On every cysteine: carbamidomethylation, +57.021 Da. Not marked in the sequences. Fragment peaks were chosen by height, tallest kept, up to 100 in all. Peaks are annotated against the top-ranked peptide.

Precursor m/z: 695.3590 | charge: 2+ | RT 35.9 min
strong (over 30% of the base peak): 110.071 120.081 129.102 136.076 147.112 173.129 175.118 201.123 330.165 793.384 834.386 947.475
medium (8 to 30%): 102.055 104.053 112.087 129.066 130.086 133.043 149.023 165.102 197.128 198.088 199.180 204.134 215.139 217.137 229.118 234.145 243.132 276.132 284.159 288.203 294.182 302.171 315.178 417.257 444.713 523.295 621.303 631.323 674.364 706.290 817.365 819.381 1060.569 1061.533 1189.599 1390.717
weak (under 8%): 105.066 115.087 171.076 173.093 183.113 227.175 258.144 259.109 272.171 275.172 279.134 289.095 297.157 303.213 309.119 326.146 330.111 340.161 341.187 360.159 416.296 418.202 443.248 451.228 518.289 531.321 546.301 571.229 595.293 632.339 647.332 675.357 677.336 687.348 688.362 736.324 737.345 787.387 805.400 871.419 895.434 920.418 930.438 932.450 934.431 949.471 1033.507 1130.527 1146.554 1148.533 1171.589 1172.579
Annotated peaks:
147.112 y1
303.213 y2
417.257 y3
546.301 y4
674.364 y5
834.386 y6
947.475 y7
1060.569 y8
1189.599 y9
201.123 b2
330.165 b3
443.248 b4
129.102 y1-18
130.086 y1-17
817.365 y6-17
930.438 y7-17
1171.589 y9-18
1172.579 y9-17
183.113 b2-18
173.129 a2
302.171 a3
102.055 imm E
112.087 imm R-17
133.043 imm C(cam)
Top hit: SIEIICQENRK
Estimated probability: 99%
Formula: C57H100N18O20S | Calculated monoisotopic mass: 1388.7082 Da | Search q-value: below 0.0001 | Protein: Microtubule-associated protein RP/EB family member 1 (G4VQH7) | Neutral mass: 1388.703 Da | Stretches of unproven order: S1-I2

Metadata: The sample analysed here came from Schistosoma mansoni. Conditions of this sample: material: male head; time: adult, 45 days after mouse infection; sex: male. enzyme=trypsin.